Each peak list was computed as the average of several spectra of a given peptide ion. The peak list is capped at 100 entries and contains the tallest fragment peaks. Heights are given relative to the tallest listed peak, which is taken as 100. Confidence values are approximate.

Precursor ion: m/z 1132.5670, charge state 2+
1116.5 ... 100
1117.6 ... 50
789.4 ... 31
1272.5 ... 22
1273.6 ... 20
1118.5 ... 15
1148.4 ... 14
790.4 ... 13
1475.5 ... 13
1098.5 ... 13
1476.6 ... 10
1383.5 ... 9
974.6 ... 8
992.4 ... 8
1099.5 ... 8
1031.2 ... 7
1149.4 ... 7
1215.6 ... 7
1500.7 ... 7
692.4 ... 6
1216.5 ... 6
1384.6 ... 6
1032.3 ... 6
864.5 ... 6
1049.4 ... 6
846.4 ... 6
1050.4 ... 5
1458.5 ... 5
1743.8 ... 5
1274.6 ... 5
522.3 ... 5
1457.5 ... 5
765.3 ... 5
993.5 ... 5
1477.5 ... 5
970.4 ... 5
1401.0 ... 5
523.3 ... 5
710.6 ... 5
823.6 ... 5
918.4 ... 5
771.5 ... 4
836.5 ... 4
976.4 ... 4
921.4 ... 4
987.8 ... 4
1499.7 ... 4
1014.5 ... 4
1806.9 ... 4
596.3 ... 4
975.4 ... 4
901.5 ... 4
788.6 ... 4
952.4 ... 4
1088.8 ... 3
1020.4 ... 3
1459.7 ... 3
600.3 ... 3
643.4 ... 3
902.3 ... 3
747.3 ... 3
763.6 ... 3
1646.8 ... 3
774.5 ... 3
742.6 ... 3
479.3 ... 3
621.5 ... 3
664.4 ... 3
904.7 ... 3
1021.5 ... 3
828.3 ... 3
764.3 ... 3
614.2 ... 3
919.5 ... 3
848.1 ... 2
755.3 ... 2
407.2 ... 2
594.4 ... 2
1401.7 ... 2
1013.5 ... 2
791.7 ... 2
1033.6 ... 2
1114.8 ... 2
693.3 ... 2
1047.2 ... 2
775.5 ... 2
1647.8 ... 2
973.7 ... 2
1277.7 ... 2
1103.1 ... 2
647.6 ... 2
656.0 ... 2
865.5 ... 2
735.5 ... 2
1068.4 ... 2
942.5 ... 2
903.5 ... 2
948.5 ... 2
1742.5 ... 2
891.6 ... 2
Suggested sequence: TAGVEC[Carbamidomethyl]FVQGVPTEPAVDLFK, near certain, 99%
PTMs: carbamidomethylation on C6
Formula: C102H158N24O32S
Monoisotopic mass: 2263.1195 Da
Intensity explained: 60%
Bonds covered: 11 of 20
Protein: N-acetylgalactosamine-specific phosphotransferase enzyme IIB component 2 (agaV, P42904)
Position in protein: 135-155
Residues whose order the peaks leave open: T1-E5, V8-Q9, P12-T13, A16-V17, L19-K21
Matched peaks:
- 407.2: y3
- 522.3: y4
- 692.4: y6
- 693.3: y6 M+1
- 747.3: b7-H2O
- 765.3: b7
- 789.4: y7
- 790.4: y7 M+1
- 846.4: b8-H2O
- 901.5: y8-NH3
- 918.4: y8
- 919.5: y8 M+1
- 992.4: b9
- 993.5: b9 M+1
- 1049.4: b10
- 1098.5: y10-H2O
- 1116.5: y10
- 1117.6: y10 M+1
- 1148.4: b11
- 1149.4: b11 M+1
- 1215.6: y11
- 1216.5: y11 M+1
- 1272.5: y12
- 1273.6: y12 M+1
- 1458.5: b14-NH3
- 1459.7: b14-NH3 M+1
- 1475.5: b14
- 1476.6: b14 M+1
- 1499.7: y14
- 1646.8: y15
- 1647.8: y15 M+1
- 1806.9: y16

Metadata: In terms of species, the sample is from Escherichia coli. Fragment ions were generated by CID. Fragment tolerance: 0.5 m/z.